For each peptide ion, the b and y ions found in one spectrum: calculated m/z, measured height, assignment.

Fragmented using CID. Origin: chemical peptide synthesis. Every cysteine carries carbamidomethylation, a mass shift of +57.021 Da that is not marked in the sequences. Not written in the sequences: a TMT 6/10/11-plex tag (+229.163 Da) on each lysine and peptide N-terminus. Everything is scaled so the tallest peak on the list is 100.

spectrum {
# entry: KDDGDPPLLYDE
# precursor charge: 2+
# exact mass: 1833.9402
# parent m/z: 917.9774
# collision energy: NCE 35
543.80; 1 "b6++" / 587.43; 1 "b1" / 592.32; 2 "b7++" / 648.86; 8 "b8++" / 702.46; 5 "b2" / 705.41; 12 "b9++"
749.37; 1 "y6" / 786.94; 7 "b10++" / 817.48; 17 "b3" / 844.45; 24 "b11++" / 846.42; 84 "y7" / 874.50; 1 "b4"
989.53; 100 "b5" / 1018.47; 5 "y9" / 1296.72; 1 "b8"
}

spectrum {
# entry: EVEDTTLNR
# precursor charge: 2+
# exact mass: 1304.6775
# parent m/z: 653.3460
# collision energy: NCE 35
289.16; 1 "y2" / 359.21; 15 "b1" / 360.19; 2 "y6++" / 402.25; 2 "y3" / 458.28; 7 "b2" / 503.29; 3 "y4"
587.32; 18 "b3" / 604.34; 98 "y5" / 702.35; 100 "b4" / 719.37; 12 "y6" / 803.40; 6 "b5" / 848.41; 9 "y7"
904.45; 14 "b6" / 947.48; 19 "y8" / 1017.53; 8 "b7" / 1131.57; 13 "b8"
}

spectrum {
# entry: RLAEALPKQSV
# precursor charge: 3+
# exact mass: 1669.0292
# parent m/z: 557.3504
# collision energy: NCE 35
193.64; 2 "b1++" / 205.12; 2 "y2" / 250.18; 2 "b2++" / 285.70; 3 "b3++" / 333.18; 2 "y3" / 350.22; 42 "b4++"
385.74; 48 "b5++" / 386.27; 23 "b1" / 394.25; 14 "y5++" / 442.28; 100 "b6++" / 450.79; 4 "y6++" / 486.31; 1 "y7++"
490.81; 6 "b7++" / 499.36; 2 "b2" / 570.39; 1 "b3" / 642.89; 1 "y10++" / 669.44; 31 "b8++" / 690.43; 9 "y4"
699.44; 8 "b4" / 733.47; 17 "b9++" / 770.47; 26 "b5" / 776.98; 4 "b10++" / 787.49; 85 "y5" / 883.56; 25 "b6"
900.57; 4 "y6" / 971.61; 6 "y7"
}

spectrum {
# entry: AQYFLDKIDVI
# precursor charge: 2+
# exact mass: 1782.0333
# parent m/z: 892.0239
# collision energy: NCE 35
301.21; 1 "b1" / 429.27; 3 "b2" / 592.33; 3 "b3" / 662.89; 8 "b7++" / 719.43; 11 "b8++" / 739.40; 3 "b4"
776.94; 100 "b9++" / 816.54; 13 "y5" / 826.48; 26 "b10++" / 852.48; 2 "b5" / 931.57; 2 "y6" / 967.51; 15 "b6"
1044.65; 2 "y7" / 1191.72; 3 "y8" / 1354.78; 2 "y9" / 1482.84; 1 "y10"
}